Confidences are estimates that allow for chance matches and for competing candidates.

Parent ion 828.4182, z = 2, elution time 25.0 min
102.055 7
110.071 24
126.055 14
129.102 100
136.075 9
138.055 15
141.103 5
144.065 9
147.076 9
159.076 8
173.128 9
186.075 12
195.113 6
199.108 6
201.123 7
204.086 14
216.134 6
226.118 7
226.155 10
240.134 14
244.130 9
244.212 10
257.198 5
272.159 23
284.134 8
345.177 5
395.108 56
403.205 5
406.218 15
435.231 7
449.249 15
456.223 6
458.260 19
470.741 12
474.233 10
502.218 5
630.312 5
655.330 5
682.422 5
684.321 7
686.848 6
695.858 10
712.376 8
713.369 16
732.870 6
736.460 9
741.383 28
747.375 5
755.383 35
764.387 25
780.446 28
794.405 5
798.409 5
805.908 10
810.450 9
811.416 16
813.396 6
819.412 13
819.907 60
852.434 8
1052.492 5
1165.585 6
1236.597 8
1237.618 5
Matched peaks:
* 102.055 = immonium E
* 110.071 = immonium H
* 147.076 = y1
* 159.076 = b2
* 272.159 = b3
* 284.134 = y2
* 403.205 = b4
* 456.223 = b5-H2O
* 470.741 = y7^2+
* 474.233 = b5
* 655.330 = y5
* 684.321 = y11-NH3^2+
* 686.848 = b12^2+
* 755.383 = b13^2+
* 794.405 = y6-NH3
* 811.416 = y6
* 819.412 = parent-H2O^2+
* 819.907 = parent-NH3^2+
* 1052.492 = y8-NH3
* 1165.585 = y9-NH3
* 1236.597 = y10-NH3
Possible sequences:
1. SALMALEERRQSHQ	99%
PTMs: none
Chemical formula: C67H114N24O23S
Precursor error: +0.5 ppm
Cleavages seen: 9 of 13
Precursor neutral mass: 1654.822 Da

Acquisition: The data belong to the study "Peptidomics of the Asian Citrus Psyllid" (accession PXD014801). This sample is of Diaphorina citri origin. Peptides extracted with phenol, chloroform/methanol or TCA/acetone methods, separated by centrifugal ultrafiltration, desalted, and analysed by high-resolution LC-MS/MS on an Orbitrap Fusion Lumos. Undigested sample; no protease applied. Measured on Orbitrap Fusion Lumos.